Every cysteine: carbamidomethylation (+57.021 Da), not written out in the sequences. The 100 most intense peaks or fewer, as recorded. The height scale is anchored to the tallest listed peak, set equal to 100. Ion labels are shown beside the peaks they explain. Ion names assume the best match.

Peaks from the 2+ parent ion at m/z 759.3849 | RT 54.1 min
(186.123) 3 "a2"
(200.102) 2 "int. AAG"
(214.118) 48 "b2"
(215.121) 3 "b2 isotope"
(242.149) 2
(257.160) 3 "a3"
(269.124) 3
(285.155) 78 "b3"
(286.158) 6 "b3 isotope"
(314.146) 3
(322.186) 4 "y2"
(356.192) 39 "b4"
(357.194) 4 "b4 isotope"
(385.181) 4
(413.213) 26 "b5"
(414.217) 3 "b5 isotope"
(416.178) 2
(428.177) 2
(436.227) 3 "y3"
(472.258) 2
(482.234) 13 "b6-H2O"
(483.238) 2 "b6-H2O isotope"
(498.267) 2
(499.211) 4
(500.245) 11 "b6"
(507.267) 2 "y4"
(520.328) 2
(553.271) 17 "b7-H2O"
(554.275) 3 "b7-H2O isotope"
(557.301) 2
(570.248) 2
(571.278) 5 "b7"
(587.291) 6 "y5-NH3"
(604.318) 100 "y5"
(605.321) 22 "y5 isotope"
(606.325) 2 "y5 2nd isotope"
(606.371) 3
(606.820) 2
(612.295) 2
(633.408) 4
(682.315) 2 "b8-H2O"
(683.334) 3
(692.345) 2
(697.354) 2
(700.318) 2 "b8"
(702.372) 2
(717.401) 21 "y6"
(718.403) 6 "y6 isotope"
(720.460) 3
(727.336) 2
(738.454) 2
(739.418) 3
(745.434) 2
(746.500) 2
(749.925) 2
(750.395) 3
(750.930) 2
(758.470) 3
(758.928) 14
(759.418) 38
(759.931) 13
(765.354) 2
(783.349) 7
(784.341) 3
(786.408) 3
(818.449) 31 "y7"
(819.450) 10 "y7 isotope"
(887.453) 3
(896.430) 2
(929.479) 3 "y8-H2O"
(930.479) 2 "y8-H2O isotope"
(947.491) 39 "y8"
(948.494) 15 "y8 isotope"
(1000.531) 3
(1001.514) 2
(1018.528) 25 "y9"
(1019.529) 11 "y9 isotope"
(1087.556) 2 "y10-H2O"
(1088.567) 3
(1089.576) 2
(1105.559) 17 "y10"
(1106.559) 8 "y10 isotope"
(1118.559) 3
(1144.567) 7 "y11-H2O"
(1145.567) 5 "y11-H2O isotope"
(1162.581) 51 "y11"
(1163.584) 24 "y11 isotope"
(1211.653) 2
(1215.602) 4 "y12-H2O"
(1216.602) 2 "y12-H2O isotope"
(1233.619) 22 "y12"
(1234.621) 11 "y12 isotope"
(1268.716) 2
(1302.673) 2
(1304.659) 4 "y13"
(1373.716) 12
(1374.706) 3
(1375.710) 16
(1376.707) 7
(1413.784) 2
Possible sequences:
1. (carb)-GLAAGSAETLPANFR	0.99
Modified residues: carbamylation on the N-terminus | Chemical formula: C65H104N20O22 | Backbone bonds with an ion: 12 of 14 | Protein's organism: Homo sapiens | Order not fixed by the main ion series: G1-L2, F14-R15

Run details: The sample was obtained from Homo sapiens. The sample: strain: BT-474; material: cultured breast cancer cells; extract: full proteome, hydrophilic strong anion exchange fractionation; fraction: 4. The enzyme used for digestion was trypsin. The method of fragmentation was HCD.